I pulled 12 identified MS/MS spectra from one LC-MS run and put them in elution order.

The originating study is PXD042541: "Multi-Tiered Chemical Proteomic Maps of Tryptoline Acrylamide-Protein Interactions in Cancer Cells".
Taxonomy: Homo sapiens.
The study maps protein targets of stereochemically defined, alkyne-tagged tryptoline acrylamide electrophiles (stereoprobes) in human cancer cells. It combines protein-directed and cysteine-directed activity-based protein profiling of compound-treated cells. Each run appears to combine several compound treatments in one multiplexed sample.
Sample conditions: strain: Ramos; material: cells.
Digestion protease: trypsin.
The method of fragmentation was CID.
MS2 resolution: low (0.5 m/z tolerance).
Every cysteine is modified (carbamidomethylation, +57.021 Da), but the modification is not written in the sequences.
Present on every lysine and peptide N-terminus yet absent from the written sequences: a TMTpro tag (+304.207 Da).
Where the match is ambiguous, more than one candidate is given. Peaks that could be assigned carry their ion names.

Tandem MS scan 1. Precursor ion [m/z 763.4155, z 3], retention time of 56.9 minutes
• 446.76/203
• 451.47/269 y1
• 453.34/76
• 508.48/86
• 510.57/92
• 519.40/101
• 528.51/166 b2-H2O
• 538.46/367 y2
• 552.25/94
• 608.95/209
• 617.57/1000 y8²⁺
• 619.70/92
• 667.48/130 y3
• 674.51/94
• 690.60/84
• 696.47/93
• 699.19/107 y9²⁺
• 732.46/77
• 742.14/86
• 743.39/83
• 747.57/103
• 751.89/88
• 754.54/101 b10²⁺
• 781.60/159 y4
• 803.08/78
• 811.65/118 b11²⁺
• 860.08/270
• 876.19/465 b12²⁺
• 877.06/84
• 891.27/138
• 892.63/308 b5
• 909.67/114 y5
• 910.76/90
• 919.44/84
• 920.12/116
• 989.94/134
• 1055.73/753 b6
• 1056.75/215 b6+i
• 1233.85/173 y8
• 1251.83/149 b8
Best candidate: QITNMYPVQQNESK (confident)
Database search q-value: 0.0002

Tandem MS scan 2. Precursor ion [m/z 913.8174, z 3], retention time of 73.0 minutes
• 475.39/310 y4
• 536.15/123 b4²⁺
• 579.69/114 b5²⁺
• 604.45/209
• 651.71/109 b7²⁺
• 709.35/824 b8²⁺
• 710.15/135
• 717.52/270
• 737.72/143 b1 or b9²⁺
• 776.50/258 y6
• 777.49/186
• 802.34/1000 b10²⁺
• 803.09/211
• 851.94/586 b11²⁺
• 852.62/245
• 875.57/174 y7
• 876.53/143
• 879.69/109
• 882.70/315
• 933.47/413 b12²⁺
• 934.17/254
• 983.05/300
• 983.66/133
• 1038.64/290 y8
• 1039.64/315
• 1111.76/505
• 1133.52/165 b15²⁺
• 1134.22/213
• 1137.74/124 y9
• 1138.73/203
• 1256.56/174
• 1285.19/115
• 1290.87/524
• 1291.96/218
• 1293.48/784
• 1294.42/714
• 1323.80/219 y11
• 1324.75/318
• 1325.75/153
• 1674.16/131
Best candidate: KVYASSGDGEVYVWDVNSR (confident)
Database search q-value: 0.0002

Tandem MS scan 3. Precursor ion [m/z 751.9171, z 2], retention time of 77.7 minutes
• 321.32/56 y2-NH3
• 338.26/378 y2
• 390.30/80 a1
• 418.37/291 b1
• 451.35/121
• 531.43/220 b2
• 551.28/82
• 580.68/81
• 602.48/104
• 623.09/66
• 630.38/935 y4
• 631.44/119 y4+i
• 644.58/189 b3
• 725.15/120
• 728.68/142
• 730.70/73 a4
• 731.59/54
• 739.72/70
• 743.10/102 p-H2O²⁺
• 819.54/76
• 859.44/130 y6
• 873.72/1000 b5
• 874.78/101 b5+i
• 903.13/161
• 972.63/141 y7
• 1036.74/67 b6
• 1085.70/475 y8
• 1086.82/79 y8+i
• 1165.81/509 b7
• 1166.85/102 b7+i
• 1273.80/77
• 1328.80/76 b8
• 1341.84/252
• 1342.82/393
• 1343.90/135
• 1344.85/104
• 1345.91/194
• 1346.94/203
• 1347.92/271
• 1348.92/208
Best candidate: ILLNDYEYR (confident)
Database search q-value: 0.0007

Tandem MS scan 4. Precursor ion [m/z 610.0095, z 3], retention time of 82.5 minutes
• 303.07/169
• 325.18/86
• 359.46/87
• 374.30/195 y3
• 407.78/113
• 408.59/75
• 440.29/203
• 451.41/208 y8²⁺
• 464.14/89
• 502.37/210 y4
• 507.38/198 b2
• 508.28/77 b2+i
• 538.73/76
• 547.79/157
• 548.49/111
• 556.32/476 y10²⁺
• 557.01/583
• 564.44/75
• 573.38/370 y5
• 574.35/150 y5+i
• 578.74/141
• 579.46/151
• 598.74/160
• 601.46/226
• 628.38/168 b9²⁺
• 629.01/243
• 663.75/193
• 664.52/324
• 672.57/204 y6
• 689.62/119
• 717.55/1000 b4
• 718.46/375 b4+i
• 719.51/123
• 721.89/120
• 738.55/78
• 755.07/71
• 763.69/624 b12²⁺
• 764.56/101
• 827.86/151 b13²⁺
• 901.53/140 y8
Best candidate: AMPLPLNDVAQAQR (confident)
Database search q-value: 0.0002

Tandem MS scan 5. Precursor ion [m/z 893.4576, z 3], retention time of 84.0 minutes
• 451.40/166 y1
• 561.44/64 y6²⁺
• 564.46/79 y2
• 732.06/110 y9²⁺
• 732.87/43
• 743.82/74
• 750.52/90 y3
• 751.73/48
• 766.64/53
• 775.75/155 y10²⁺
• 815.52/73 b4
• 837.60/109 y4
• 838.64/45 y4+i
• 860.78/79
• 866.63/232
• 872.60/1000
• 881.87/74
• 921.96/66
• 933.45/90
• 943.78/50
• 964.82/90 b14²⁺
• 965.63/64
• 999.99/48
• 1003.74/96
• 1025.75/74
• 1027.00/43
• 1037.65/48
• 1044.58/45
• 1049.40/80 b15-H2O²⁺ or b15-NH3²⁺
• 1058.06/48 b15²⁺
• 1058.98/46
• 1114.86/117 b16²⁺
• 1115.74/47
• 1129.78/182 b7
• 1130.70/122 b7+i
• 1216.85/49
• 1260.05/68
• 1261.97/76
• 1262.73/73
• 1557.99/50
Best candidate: TFYVQADSPEDM(+15.99)HSWIK (confident)
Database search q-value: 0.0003

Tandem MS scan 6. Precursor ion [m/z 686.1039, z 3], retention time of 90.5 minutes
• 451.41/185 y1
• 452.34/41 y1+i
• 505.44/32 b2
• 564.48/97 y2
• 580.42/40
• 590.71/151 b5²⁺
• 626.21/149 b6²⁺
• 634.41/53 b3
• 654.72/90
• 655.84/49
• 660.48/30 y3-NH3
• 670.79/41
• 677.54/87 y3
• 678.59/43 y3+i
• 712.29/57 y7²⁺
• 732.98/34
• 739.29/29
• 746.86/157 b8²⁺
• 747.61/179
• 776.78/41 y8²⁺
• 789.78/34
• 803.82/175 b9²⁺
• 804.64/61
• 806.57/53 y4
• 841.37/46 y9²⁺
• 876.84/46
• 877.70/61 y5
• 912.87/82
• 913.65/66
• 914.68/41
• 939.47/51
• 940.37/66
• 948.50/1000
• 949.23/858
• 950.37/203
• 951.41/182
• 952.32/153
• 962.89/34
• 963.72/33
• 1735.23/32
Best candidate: AEELKAELLK (confident)
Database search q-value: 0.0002

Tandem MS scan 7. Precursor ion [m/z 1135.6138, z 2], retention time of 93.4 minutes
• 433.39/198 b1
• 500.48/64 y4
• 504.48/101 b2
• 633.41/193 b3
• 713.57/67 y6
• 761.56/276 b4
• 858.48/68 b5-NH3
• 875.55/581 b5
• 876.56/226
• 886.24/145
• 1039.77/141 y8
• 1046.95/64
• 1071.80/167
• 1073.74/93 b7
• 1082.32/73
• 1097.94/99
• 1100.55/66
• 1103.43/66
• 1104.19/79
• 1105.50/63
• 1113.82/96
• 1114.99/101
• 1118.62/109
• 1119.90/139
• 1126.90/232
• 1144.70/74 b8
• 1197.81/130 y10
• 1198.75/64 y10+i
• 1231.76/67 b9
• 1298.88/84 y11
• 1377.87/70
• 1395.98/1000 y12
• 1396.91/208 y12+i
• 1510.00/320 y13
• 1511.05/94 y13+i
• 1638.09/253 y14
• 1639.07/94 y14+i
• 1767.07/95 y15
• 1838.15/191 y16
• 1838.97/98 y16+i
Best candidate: QAEQNPTASYYNVVLLR (confident)
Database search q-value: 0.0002

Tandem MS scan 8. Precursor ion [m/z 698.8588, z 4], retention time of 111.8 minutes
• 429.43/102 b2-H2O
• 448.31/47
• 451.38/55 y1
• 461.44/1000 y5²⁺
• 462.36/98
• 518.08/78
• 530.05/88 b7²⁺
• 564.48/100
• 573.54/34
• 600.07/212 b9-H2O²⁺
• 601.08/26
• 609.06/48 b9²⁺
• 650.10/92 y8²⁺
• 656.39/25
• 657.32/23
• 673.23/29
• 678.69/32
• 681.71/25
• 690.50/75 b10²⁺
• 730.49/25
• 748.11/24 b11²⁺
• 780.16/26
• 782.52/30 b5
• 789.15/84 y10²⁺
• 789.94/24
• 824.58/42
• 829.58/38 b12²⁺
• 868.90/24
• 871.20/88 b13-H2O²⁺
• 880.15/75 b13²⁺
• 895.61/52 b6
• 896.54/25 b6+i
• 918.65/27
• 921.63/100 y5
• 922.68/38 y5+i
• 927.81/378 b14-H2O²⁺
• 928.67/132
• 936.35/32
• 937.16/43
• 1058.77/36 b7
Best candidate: AAGYDLYSAYDYTIPPM(+15.99)EK (confident)
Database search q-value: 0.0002

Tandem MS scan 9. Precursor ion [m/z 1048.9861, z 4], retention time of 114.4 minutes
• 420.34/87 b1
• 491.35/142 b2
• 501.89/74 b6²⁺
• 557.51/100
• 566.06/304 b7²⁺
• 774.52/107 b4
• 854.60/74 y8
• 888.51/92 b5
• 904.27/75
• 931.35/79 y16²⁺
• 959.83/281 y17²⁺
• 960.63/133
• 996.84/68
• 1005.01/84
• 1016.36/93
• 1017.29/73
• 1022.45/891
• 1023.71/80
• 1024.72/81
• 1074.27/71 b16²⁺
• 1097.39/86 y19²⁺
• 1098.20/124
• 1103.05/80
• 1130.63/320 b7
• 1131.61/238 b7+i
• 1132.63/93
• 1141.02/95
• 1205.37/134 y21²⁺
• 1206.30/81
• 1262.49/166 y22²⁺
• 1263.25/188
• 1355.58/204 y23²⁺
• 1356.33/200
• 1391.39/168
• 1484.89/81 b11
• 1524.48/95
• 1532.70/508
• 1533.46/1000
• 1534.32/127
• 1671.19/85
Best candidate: DAPWNNQPDAAWNSQFEGPWNSQHEQPPWGGGQR (probable)
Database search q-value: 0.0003

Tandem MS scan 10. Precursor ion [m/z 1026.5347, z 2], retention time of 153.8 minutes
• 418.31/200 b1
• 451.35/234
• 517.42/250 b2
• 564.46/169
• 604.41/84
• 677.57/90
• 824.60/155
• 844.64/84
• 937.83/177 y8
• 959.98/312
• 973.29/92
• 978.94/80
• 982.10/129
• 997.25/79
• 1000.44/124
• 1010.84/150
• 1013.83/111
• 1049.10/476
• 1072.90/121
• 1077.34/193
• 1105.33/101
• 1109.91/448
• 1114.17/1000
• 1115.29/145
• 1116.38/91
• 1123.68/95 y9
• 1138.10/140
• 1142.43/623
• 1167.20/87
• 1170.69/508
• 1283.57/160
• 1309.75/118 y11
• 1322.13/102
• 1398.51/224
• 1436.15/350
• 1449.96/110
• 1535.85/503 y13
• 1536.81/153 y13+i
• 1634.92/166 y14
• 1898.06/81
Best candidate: IVPEGEWGQFMDALR (probable)
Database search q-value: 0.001

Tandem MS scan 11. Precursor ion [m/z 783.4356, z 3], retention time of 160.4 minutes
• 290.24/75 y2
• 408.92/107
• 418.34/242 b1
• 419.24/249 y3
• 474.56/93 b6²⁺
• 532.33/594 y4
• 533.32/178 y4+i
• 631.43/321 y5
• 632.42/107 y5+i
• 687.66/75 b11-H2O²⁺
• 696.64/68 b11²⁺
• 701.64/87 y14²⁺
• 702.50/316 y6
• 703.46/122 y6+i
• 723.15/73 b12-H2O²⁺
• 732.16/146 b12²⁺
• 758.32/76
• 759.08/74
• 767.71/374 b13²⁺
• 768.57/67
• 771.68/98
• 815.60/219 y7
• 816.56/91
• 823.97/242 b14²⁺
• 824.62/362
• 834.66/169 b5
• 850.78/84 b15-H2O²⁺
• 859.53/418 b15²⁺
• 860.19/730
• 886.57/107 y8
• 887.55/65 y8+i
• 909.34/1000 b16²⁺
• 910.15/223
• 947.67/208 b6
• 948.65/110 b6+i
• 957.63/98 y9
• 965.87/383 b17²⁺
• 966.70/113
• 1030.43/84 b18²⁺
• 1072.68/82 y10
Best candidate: LPFTALGSGQDAALAVLEDR (confident)
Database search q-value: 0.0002

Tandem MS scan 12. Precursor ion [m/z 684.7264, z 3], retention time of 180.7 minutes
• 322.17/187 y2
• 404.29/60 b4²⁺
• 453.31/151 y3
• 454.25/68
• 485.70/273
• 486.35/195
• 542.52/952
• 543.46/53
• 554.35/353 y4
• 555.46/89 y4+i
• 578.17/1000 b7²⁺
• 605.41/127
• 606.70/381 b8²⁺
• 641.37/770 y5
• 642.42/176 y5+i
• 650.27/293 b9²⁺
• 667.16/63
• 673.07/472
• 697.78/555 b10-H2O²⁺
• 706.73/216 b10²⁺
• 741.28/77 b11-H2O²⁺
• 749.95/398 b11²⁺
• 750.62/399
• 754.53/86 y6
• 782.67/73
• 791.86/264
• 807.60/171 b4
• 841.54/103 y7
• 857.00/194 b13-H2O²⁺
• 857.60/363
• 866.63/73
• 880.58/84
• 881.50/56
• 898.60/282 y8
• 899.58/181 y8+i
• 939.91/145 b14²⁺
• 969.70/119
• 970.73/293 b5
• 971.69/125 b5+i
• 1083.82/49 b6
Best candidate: ILLYYIAGSLSTMFR (confident)
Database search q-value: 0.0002